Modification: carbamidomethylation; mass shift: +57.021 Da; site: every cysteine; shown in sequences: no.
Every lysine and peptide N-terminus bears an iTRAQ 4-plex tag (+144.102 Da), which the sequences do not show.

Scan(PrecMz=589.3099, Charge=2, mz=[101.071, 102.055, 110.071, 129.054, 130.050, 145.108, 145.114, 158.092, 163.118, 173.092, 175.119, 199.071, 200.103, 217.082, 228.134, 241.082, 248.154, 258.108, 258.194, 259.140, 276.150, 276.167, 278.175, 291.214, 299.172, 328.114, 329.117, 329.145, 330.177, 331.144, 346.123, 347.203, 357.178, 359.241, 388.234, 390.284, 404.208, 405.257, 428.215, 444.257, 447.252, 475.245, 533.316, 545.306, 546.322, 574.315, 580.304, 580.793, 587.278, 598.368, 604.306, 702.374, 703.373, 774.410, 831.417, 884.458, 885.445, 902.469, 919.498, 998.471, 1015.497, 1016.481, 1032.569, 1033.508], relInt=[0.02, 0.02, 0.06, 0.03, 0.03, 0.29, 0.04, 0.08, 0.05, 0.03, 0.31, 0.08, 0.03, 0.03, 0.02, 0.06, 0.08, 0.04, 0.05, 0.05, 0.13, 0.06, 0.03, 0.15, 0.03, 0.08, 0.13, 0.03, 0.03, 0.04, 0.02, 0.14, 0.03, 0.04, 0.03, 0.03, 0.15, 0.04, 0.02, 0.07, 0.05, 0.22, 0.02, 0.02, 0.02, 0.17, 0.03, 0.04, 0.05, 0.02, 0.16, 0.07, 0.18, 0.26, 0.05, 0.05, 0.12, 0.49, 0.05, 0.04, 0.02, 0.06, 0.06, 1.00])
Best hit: MQAVQEATR, 99%
Mods: only the fixed ones; Error: +0.8 ppm; Intensity explained: 51%; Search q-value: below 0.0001; From protein: Plectin (Plec, Q9QXS1); Taxon: Mus musculus; Precursor neutral mass: 1176.605 Da
Fragment ions: y1 = 175.12 | tag ion = 145.11 | y7 = 774.41 | b3 = 475.25 | y6 = 703.37 | b4 = 574.32 | y5 = 604.31 | b2 = 404.21 | y3 = 347.20 | b1 = 276.15 | y8-NH3 = 885.45 | a1 = 248.15 | y1-NH3 = 158.09 | b5 = 702.37 | y2 = 276.17 | b6 = 831.42 | y5-NH3 = 587.28 | y2-NH3 = 259.14 | a3 = 447.25 | prec-NH3^2+ = 580.79 | internal QE = 258.11 | internal QAV = 299.17 | internal QA = 200.10 | prec-H2O^2+ = 580.30 | internal AT = 173.09 | internal VQE = 357.18 | y3-NH3 = 330.18 | internal QEA = 329.15 | internal VQ = 228.13 | a4 = 546.32 | Imm-Q = 101.07 | internal AVQE = 428.22 | Imm-E = 102.06

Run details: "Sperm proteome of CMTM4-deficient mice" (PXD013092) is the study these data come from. Source species: Mus musculus. The sample: material: sperm; itraq mix: Cmtm4 knockout and wild type. The sample was digested using trypsin. Acquisition instrument: Q Exactive.